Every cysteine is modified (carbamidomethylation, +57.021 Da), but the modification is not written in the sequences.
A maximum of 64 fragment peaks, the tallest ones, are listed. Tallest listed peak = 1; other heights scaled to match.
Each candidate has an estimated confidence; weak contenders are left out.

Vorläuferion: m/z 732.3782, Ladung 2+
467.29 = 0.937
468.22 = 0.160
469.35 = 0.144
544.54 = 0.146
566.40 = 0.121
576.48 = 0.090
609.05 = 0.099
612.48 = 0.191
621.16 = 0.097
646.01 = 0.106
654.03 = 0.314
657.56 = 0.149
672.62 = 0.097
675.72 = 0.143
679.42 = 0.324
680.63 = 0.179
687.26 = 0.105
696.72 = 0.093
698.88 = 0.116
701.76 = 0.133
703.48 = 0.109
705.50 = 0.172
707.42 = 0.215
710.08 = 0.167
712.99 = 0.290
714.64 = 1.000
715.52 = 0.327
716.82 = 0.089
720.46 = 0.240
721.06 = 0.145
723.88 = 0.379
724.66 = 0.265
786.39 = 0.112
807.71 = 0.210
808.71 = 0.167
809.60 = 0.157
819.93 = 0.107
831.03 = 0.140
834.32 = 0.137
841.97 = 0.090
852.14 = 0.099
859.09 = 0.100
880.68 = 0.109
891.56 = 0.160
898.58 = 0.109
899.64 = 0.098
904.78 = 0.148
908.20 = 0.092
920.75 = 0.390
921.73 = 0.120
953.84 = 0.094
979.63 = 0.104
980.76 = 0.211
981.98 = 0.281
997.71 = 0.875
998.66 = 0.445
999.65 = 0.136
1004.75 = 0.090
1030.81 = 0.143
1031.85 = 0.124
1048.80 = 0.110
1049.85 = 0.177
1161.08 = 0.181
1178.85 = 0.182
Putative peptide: SAQEQLQLVYER
Certainty: 0.99
PTMs: none
Elemental formula: C63H102N18O22
Monoisotopic mass: 1462.7416 Da
Precursor error: +0.2 ppm
Matched intensity: 35%
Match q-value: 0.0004
Order not shown by the fragments: S1-E4, Y10-R12
Interpreted peaks:
467.29 = 0.937 [y3+]
468.22 = 0.160 [y3+ M+1]
469.35 = 0.144 [?]
544.54 = 0.146 [b5+]
566.40 = 0.121 [y4+]
576.48 = 0.090 [?]
609.05 = 0.099 [?]
612.48 = 0.191 [?]
621.16 = 0.097 [?]
646.01 = 0.106 [?]
654.03 = 0.314 [?]
657.56 = 0.149 [b6+]
672.62 = 0.097 [?]
675.72 = 0.143 [?]
679.42 = 0.324 [y5+]
680.63 = 0.179 [?]
687.26 = 0.105 [?]
696.72 = 0.093 [?]
698.88 = 0.116 [?]
701.76 = 0.133 [?]
703.48 = 0.109 [?]
705.50 = 0.172 [?]
707.42 = 0.215 [?]
710.08 = 0.167 [?]
712.99 = 0.290 [?]
714.64 = 1.000 [?]
715.52 = 0.327 [?]
716.82 = 0.089 [?]
720.46 = 0.240 [?]
721.06 = 0.145 [?]
723.88 = 0.379 [?]
724.66 = 0.265 [?]
786.39 = 0.112 [?]
807.71 = 0.210 [y6+]
808.71 = 0.167 [?]
809.60 = 0.157 [?]
819.93 = 0.107 [?]
831.03 = 0.140 [?]
834.32 = 0.137 [?]
841.97 = 0.090 [?]
852.14 = 0.099 [?]
859.09 = 0.100 [?]
880.68 = 0.109 [b8-H2O+]
891.56 = 0.160 [?]
898.58 = 0.109 [b8+]
899.64 = 0.098 [?]
904.78 = 0.148 [?]
908.20 = 0.092 [?]
920.75 = 0.390 [y7+]
921.73 = 0.120 [y7+ M+1]
953.84 = 0.094 [?]
979.63 = 0.104 [b9-H2O+]
980.76 = 0.211 [b9-NH3+]
981.98 = 0.281 [?]
997.71 = 0.875 [b9+]
998.66 = 0.445 [b9+ M+1]
999.65 = 0.136 [?]
1004.75 = 0.090 [?]
1030.81 = 0.143 [?]
1031.85 = 0.124 [?]
1048.80 = 0.110 [y8+]
1049.85 = 0.177 [?]
1161.08 = 0.181 [?]
1178.85 = 0.182 [?]

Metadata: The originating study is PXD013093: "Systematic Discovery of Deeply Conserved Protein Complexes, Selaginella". The sample was taken from Selaginella moellendorffii. Sample details: run type: fraction series; material: green tissue; extract: native protein extract, size exclusion chromatography; fraction: SEC fraction 33. Proteins were proteolysed with trypsin. MS used: Orbitrap Fusion Lumos. MS2 resolution: low (0.5 m/z tolerance).